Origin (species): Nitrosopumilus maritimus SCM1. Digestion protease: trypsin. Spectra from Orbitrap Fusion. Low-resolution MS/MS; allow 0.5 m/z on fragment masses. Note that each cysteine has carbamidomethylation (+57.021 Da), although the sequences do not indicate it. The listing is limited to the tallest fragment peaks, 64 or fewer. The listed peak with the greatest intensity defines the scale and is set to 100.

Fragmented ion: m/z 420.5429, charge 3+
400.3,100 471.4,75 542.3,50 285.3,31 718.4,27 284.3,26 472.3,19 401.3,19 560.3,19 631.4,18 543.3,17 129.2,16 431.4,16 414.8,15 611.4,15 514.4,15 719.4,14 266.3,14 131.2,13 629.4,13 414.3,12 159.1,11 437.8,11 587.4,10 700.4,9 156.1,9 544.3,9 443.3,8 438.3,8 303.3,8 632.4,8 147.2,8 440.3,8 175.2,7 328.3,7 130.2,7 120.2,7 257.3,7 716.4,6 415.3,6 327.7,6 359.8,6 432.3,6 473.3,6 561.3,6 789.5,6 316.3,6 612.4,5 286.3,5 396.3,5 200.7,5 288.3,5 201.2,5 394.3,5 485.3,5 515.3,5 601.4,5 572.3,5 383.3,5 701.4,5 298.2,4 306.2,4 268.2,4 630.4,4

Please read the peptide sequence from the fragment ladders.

The precursor's neutral mass is 1258.607 Da, given m/z 420.5429 and charge 3+.

Series: y; read from: C-terminus; start: water plus a proton (19.018):
y1 147.2: +128.2 = K/Q
y2 284.3: +137.1 = H
y3 431.4: +147.1 = F
y4 560.3: +128.9 = E
y5 631.4: +71.1 = A
y6 718.4: +87.0 = S
y7 789.5: +71.1 = A
Gap from the last y ion to MH+: 470.1 = a gap, not read here

From a start of one proton (1.007), the b ions read from the N-terminal end:
b2 285.3: +284.3 = a gap (could be F + H, or H + M(+15.99), or K/Q + R, in either order)
b3 400.3: +115.0 = D
b4 471.4: +71.1 = A
b5 542.3: +70.9 = A
b6 629.4: +87.1 = S
b7 700.4: +71.0 = A

Partial sequence: {284.3}DAASAEFH(K/Q).

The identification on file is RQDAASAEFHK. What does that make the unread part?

RQ weighs 284.160, for the gap of 284.3.
The whole peptide comes to 1258.605 Da, against 1258.607 measured.

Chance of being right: 0.99
Fragment ions: imm. F = 120.2 | a1 or y1-H2O = 129.2 | y1 = 147.2 | b3²⁺ = 200.7 | a2 = 257.3 | y2-H2O = 266.3 | b2-NH3 = 268.2 | y2 = 284.3 | b2 = 285.3 | y5²⁺ = 316.3 | y6²⁺ = 359.8 | b3-NH3 = 383.3 | b3 = 400.3 | b3 M+1 = 401.3 | y3-NH3 = 414.3 | p-H2O³⁺ = 414.8 | y3 = 431.4 | y3 M+1 = 432.3 | a4 = 443.3 | b4 = 471.4 | b4 M+1 = 472.3 | b5 = 542.3 | y4 = 560.3 | y4 M+1 = 561.3 | b6-H2O = 611.4 | b6 = 629.4 | b6 M+1 = 630.4 | y5 = 631.4 | y5 M+1 = 632.4 | b7 = 700.4 | y6 = 718.4 | y6 M+1 = 719.4 | y7 = 789.5